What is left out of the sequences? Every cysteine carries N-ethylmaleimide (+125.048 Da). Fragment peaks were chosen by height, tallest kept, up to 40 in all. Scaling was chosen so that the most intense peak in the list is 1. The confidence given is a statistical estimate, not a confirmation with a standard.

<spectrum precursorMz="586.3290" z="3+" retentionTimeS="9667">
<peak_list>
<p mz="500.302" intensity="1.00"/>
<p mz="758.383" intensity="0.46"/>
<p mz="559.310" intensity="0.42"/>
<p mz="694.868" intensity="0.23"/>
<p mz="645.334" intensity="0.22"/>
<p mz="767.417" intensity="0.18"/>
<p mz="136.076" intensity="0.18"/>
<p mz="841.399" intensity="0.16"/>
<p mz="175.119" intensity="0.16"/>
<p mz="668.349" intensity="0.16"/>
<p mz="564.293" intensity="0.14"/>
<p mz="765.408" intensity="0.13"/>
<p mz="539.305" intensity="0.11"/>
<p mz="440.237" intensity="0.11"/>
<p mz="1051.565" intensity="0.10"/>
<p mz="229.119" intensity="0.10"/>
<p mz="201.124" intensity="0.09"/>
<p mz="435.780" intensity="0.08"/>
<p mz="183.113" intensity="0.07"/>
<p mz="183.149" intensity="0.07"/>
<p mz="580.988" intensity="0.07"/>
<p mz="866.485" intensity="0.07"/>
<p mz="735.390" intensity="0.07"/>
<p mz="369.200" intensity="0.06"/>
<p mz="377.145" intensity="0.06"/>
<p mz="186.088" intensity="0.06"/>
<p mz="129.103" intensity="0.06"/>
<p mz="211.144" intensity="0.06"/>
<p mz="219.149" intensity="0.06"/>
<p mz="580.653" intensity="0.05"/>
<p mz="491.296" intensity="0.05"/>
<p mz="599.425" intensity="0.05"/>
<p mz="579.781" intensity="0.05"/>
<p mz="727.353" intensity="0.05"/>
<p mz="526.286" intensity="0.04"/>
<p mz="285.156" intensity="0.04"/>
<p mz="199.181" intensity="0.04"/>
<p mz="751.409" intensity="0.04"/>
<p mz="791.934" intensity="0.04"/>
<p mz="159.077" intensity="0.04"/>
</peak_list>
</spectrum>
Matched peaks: 175.119 (y1+) | 183.149 (a2+) | 201.124 (int. DL-CO) | 211.144 (b2+) | 229.119 (int. DL) | 435.780 (y7++) | 491.296 (y8-H2O++) | 500.302 (y8++) | 579.781 (b9++) | 580.653 (precursor-NH3+++) | 580.988 (precursor-NH3+++ isotope) | 599.425 (y5+) | 735.390 (b12++) | 758.383 (b6+) | 765.408 (y12-NH3++) | 791.934 (b13++)
Best match: [Delta:H(2)C(2)]-LAFERDERDLVVLR 40%
Neutral mass: 1755.965 Da

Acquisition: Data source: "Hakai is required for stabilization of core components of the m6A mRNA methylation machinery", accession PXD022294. The sample derives from Drosophila melanogaster. The sample: strain: S2R+; material: cells; genotype: control knockdown (lacZ dsRNA). The sample was digested using trypsin. Instrument: Q Exactive Plus; fragmentation: HCD.